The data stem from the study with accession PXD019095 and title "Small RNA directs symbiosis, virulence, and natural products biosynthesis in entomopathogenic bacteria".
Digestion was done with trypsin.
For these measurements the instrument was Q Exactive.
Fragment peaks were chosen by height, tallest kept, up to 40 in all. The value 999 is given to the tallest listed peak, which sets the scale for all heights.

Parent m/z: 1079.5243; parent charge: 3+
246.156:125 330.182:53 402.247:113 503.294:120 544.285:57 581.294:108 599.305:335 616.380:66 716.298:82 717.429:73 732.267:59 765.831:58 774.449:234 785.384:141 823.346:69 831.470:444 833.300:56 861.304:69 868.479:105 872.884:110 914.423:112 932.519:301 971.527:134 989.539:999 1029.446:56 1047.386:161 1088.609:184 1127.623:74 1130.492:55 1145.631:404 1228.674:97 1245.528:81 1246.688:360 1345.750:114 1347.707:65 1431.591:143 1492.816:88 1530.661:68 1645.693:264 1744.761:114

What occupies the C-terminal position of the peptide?
R (arginine).

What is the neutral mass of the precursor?
3235.551 Da, calculated as (m/z − 1.00728) × 3.

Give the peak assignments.
246.16 -> y2 +AR, 402.25 -> y4 +GV, 503.29 -> y5 +T, 616.38 -> y6 +L, 717.43 -> y7 +T, 774.45 -> y8 +G, 831.47 -> y9 +G, 932.52 -> y10 +T, 989.54 -> y11 +G, 1088.61 -> y12 +V, 1145.63 -> y13 +G, 1246.69 -> y14 +T, 1345.75 -> y15 +V, 1492.82 -> y16 +F, 599.31 -> b6, 785.38 -> b7 +W, 914.42 -> b8 +E, 1029.45 -> b9 +D, 1130.49 -> b10 +T, 1245.53 -> b11 +D, 1431.59 -> b13 +GE, 1530.66 -> b14 +V, 1645.69 -> b15 +D, 1744.76 -> b16 +V, 971.53 -> y11-H2O, 1127.62 -> y13-H2O, 1228.67 -> y14-H2O, 581.29 -> b6-H2O

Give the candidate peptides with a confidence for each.
TTGPEIWEDTDGEVDVFVTGVGTGGTLTGVAR - firm

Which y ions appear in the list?
y2, y4, y5, y6, y7, y8, y9, y10, y11, y12, y13, y14, y15 and y16.

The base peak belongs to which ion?
The peak at m/z 989.539 is assigned to y11, which represents the last 11 residues (GTGGTLTGVAR), charge 1+.

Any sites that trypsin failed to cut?
It has none.

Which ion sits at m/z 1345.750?
The peak at m/z 1345.750 comes from y15, that is, the last 15 residues (VTGVGTGGTLTGVAR), charge 1+.